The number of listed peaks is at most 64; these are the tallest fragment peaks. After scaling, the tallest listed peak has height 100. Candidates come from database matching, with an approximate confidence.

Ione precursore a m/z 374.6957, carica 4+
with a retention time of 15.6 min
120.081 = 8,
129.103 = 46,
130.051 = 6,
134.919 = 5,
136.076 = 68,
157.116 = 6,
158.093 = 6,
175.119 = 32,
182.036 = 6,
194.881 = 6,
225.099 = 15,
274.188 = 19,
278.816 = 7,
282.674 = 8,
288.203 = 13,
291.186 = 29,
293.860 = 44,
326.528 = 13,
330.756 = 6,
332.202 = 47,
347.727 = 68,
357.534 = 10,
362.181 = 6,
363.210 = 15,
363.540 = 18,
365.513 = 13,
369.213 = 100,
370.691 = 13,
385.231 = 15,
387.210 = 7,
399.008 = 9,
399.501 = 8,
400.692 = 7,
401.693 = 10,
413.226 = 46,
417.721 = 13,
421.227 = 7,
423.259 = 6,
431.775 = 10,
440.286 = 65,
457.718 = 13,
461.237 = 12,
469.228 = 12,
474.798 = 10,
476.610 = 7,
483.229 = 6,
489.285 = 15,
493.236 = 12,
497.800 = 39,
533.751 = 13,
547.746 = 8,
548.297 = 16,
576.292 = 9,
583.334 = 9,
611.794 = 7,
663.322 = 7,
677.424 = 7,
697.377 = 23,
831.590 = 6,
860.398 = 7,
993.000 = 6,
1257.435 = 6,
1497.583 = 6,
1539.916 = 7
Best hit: DSERRTGYEKVR, strong
Modified residues: none
Calculated monoisotopic mass: 1494.7539 Da
Cleavages seen: 5 of 11
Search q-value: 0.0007
From protein: E3 ubiquitin-protein ligase RBBP6 isoform X1 (LOC113491973, A0A7E5V9P8)
Residues: 1078-1089
Protein's organism: Trichoplusia ni
Stretches of unproven order: D1-G7
Ion assignments:
- 175.119: y1
- 274.188: y2
- 401.693: b7++
- 483.229: b8++
- 547.746: b9++
- 611.794: b10++
- 158.093: y1-NH3
- 136.076: immonium Y

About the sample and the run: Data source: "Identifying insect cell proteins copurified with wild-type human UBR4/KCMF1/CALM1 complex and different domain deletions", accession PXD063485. The material is from Trichoplusia ni. Conditions of this sample: strain: High Five cells; material: purified recombinant human UBR4/KCMF1/CALM1 complex with copurified insect proteins; extract: HisTrap affinity and size-exclusion purification. Digested with Asp-N. Fragmentation: HCD; instrument: Orbitrap Exploris 480.